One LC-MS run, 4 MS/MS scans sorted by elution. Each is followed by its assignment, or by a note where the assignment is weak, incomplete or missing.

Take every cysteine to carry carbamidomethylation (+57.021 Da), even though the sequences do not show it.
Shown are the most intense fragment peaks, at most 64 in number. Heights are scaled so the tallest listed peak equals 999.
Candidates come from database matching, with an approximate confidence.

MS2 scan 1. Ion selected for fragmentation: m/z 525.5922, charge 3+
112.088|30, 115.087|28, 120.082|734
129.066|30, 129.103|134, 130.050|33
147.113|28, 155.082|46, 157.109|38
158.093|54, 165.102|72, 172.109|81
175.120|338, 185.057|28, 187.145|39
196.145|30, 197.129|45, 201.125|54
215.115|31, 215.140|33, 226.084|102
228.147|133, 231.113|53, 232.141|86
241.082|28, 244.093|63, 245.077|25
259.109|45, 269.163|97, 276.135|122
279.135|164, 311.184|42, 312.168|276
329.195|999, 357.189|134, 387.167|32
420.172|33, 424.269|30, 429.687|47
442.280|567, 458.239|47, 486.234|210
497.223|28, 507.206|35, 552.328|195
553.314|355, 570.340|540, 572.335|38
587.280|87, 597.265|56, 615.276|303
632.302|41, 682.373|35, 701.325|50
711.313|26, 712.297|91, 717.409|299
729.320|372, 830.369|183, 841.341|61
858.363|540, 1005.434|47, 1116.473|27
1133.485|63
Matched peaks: y1 +R (175.12), y2 +G (232.14), y3 +P (329.20), y3 2+ (165.10), y4 +I (442.28), y5 +Q (570.34), y6 +F (717.41), b2 +RA (228.15), b3 +E (357.19), b4 +E (486.23), b5 +E (615.28), b6 +N (729.32), b7 +E (858.36), b7 2+ (429.69), b8 +F (1005.43), b9 +Q (1133.49), y1-H2O (157.11), y1-NH3 (158.09), y2-NH3 (215.12), y3-H2O (311.18), y3-NH3 (312.17), y4-H2O (424.27), y5-NH3 (553.31), y12-NH3 2+ (701.33), b5-H2O (597.27), b6-H2O (711.31), b6-NH3 (712.30), b7-NH3 (841.34), b9-NH3 (1116.47), a4 (458.24), a5 (587.28), a7 (830.37), internal PG (155.08), internal EN-H2O (226.08), internal EN (244.09), internal FQ (276.14), immonium R-NH3 (112.09), immonium F (120.08)
Proposed sequence: RAEEENEFQIPGR (99%)
Molecular formula: C66H103N21O24
Calculated monoisotopic mass: 1573.7485 Da
Precursor mass error: +4.0 ppm
Intensity explained: 84%
Bonds covered: 11 of 12

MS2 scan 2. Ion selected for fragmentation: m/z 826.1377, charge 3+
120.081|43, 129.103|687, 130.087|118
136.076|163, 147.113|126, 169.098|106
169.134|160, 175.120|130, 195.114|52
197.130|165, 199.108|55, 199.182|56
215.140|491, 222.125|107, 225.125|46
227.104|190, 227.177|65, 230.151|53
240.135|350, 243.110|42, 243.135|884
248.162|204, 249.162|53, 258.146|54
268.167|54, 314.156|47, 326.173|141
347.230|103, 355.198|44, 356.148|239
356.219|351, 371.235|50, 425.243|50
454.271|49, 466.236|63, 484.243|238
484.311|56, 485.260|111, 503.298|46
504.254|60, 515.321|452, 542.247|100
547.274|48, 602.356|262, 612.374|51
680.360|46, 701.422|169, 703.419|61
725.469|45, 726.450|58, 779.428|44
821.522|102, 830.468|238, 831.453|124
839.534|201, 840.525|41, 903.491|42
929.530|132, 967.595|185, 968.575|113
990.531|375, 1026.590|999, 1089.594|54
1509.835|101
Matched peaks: y1 +K (147.11), y2 +T (248.16), y3 +V (347.23), y5 +PA (515.32), y6 +S (602.36), y7 +V (701.42), y8 +E (830.47), y9 +V (929.53), y10 +P (1026.59), y14 (1509.84), b5 (726.45), b6 +I (839.53), b7 +Q (967.60), y1-H2O (129.10), y1-NH3 (130.09), y2-H2O (230.15), y5-H2O 2+ (249.16), b2-NH3 (268.17), b6-H2O (821.52), internal PVE (326.17), internal EKP (355.20), internal PEE (356.15), internal PVEV (425.24), internal EKPV (454.27), internal PEEK (484.24)
Proposed sequence: [Carbamyl]-KLRERIQPEEKPVEVSPAVTK (99%)
Molecular formula: C108H186N32O34
Calculated monoisotopic mass: 2475.3809 Da
Precursor mass error: +4.2 ppm
Intensity explained: 50%
Bonds covered: 12 of 20

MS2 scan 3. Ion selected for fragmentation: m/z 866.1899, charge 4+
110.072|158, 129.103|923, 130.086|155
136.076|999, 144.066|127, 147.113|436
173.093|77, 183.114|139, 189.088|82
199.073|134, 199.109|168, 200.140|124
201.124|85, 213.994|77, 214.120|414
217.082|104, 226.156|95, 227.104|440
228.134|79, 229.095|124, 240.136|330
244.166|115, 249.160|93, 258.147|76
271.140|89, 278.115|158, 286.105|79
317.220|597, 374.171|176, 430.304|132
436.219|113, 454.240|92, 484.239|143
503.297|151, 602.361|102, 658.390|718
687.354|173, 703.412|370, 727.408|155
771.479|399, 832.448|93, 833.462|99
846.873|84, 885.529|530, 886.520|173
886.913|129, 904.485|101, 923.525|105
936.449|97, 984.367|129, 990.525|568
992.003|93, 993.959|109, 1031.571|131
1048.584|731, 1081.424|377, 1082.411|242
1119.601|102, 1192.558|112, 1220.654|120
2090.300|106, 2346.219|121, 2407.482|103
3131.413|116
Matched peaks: y1 +K (147.11), y3 +GI (317.22), y4 +I (430.30), y6 +NN (658.39), y7 +I (771.48), y8 +N (885.53), y9 +Y (1048.58), y10 +A (1119.60), y11 +T (1220.65), b11 (1192.56), b17 2+ (886.91), b18 2+ +V (936.45), y1-H2O (129.10), y1-NH3 (130.09), y9-NH3 (1031.57), internal AT (173.09), internal VT-H2O (183.11), internal NI-CO (200.14), internal VT (201.12), internal VN (214.12), internal NI (228.13), internal NN (229.10), internal SAV-H2O (240.14), internal SAV (258.15), internal NVG (271.14), internal YN (278.12), immonium H (110.07), immonium Y (136.08)
Proposed sequence: KYGYNAGEATHHAVDSAVNVGVTAYNINNIGIK picked at isotope +1 (60%); KYGYNAGEATHHAVDSAVN[Deamidated]VGVTAYNINNIGIK (25%)

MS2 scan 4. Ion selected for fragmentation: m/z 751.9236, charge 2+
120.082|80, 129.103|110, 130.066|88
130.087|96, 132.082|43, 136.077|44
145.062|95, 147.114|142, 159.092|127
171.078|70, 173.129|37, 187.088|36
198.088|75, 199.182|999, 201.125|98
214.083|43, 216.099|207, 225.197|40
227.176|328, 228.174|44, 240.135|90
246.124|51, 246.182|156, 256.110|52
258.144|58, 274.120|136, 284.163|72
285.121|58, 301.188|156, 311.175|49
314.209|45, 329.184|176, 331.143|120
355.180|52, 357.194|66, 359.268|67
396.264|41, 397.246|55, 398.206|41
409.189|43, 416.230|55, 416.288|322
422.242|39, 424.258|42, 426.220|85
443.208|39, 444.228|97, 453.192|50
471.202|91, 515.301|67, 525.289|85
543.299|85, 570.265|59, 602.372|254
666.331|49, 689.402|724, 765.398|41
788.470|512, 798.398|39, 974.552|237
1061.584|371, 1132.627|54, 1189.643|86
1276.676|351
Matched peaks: y1 +K (147.11), y2 +V (246.18), y3 +L (359.27), y4 +G (416.29), y5 +W (602.37), y6 +S (689.40), y7 +V (788.47), y8 +W (974.55), y9 +S (1061.58), y10 +A (1132.63), y11 +G (1189.64), y12 +S (1276.68), b2 +IL (227.18), b3 +S (314.21), y1-H2O (129.10), y1-NH3 (130.09), y2-H2O (228.17), b5-H2O (424.26), a2 (199.18), internal SG (145.06), internal LS-CO (173.13), internal SGA-H2O (198.09), internal LS (201.13), internal SGA (216.10), internal LSG-H2O (240.14), internal SW-CO (246.12), internal SW-H2O (256.11), internal LSG (258.14), internal SW (274.12), internal LSGA (329.18), internal SWG (331.14), internal WGL (357.19), internal ASWV (444.23), immonium W (159.09)
Proposed sequence: ILSGASWVSWGLVK (99%)
Molecular formula: C72H111N17O18
Calculated monoisotopic mass: 1501.8293 Da
Precursor mass error: +2.2 ppm
Intensity explained: 78%
Bonds covered: 12 of 13

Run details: The analysed material came from Homo sapiens. Precursors were fragmented using HCD.